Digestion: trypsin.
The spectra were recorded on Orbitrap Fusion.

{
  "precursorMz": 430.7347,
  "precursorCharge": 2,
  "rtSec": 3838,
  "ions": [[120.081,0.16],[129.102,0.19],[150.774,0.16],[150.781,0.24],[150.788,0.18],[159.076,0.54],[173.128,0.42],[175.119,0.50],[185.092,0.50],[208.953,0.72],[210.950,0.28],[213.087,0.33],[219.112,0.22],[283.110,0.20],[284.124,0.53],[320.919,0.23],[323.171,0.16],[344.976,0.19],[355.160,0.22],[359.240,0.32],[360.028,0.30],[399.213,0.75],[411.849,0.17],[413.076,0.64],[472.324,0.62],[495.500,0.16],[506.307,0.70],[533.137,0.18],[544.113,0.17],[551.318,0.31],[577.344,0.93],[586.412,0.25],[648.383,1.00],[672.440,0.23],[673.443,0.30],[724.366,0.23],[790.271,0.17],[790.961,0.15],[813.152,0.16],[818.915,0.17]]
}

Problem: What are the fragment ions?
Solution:
- y_1, 175.119
- y_3, 359.240
- y_4, 506.307
- y_5, 577.344
- y_6, 648.383
- b_2, 213.087
- b_3, 284.124
- b_4, 355.160
- a_2, 185.092
- imm(F), 120.081

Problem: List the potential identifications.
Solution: DPAAFALR (very high)